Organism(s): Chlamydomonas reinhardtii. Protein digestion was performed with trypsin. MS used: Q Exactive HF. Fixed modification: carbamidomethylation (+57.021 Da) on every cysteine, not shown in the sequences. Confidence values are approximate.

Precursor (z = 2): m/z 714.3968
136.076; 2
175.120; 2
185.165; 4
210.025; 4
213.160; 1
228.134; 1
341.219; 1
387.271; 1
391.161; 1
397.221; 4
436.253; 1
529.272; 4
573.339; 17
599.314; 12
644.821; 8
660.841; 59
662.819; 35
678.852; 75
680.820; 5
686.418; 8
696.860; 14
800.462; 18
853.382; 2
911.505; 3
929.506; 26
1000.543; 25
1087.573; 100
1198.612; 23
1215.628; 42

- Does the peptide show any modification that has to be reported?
  No modifications to list.

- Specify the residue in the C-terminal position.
  Arginine [R].

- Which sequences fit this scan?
  IVQSAENLGEVLR (0.99)

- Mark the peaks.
  1087.573 → y10
1215.628 → y11
929.506 → y8
1000.543 → y9
1198.612 → y11-NH3
800.462 → y7
573.339 → y5
599.314 → y11-H2O++
686.418 → y6
185.165 → a2
911.505 → y8-H2O
175.120 → y1
228.134 → internal VQ
387.271 → y3
213.160 → b2
341.219 → b3

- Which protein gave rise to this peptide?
  Transmembrane 9 superfamily member (CHLRE_10g439850v5, A8IIL1), residues 66 to 78.

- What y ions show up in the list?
  y1, y3, y5, y6, y7, y8, y9, y10 and y11.

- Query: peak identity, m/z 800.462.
  Ion: y7. m/z: 800.462. Corresponds to the last 7 residues (NLGEVLR), charge 1+.